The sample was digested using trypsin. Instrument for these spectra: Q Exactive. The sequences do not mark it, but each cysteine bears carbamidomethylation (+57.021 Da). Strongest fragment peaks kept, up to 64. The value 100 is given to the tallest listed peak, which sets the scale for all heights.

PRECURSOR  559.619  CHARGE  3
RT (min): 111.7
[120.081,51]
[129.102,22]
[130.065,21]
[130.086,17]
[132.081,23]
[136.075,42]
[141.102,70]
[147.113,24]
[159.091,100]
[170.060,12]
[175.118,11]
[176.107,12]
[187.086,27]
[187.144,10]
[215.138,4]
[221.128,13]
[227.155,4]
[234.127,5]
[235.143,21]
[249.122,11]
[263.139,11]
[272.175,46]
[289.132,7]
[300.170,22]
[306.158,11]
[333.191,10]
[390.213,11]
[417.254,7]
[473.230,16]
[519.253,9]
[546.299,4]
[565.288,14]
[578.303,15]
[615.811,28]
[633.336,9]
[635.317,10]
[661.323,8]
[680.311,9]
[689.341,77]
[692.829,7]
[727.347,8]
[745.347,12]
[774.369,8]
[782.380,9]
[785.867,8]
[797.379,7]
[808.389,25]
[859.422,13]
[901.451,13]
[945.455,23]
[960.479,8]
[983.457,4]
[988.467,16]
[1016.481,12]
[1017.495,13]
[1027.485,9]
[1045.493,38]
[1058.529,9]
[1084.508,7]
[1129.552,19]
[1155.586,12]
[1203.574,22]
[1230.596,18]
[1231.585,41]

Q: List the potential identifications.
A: LWFTLDRPEEGWK (prob. 99%)

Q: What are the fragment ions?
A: 147.113 [y1], 333.191 [y2], 390.213 [y3], 519.253 [y4], 745.347 [y6], 901.451 [y7], 1016.481 [y8], 1129.552 [y9], 565.288 [y9++], 1230.596 [y10], 615.811 [y10++], 689.341 [y11++], 782.380 [y12++], 300.170 [b2], 129.102 [y1-H2O], 130.086 [y1-NH3], 727.347 [y6-H2O], 635.317 [b10-H2O++], 272.175 [a2], 187.144 [int. TL-CO], 215.138 [int. TL], 221.128 [int. FT-CO], 249.122 [int. FT], 120.081 [imm. F], 159.091 [imm. W]

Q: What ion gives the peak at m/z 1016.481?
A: m/z 1016.481 is y8: the last 8 residues (DRPEEGWK), charge 1+.

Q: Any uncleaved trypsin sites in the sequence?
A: No missed cleavages.

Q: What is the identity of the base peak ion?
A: Identity of m/z 159.091: imm. W - the immonium ion of tryptophan.